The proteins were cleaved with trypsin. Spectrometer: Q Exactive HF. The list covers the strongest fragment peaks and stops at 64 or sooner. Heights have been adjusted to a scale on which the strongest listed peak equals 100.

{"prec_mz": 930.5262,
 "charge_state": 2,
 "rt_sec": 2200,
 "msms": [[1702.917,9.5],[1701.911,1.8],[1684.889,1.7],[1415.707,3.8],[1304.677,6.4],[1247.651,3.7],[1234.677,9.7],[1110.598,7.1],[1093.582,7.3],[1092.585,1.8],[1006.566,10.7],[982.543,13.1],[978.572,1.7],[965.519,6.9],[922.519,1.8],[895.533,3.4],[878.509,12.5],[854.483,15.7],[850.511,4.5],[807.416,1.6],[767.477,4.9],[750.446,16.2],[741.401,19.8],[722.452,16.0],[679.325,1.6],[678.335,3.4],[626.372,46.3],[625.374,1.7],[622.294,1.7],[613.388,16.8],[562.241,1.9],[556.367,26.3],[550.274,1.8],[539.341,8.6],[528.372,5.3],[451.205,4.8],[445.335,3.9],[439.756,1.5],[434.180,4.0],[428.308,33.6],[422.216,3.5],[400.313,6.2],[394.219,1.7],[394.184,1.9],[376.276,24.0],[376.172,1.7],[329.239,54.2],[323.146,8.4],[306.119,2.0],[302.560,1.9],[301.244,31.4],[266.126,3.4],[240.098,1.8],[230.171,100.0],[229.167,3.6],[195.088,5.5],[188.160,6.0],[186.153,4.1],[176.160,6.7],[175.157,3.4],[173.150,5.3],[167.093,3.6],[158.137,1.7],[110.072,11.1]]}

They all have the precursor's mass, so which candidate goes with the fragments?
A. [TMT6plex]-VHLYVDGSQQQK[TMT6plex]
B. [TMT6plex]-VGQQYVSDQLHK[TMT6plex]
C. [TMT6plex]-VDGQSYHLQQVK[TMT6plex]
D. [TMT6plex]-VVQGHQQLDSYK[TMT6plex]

Chosen: D ([TMT6plex]-VVQGHQQLDSYK[TMT6plex]). Matching the b and y ions to the spectrum gives 2 for A, 2 for B, 2 for C and 18 for D.

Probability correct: 99%
Labelled peaks: 376.276 is y(1), 539.341 is y(2), 626.372 is y(3), 741.401 is y(4), 854.483 is y(5), 982.543 is y(6), 1110.598 is y(7), 1247.651 is y(8), 1304.677 is y(9), 329.239 is b(1), 428.308 is b(2), 556.367 is b(3), 613.388 is b(4), 750.446 is b(5), 878.509 is b(6), 439.756 is b(6)^2, 1006.566 is b(7), 1234.677 is b(9), 965.519 is y(6)-NH3, 1092.585 is y(7)-H2O, 1093.582 is y(7)-NH3, 1415.707 is y(10)-NH3, 301.244 is a(1), 400.313 is a(2), 528.372 is a(3), 722.452 is a(5), 850.511 is a(6), 978.572 is a(7), 167.093 is int GH-CO, 195.088 is int GH, 266.126 is int HQ, 323.146 is int QGH, 394.184 is int HQQ, 422.216 is int VQGH, 451.205 is int QGHQ, 110.072 is H immonium, 230.171 is whole tag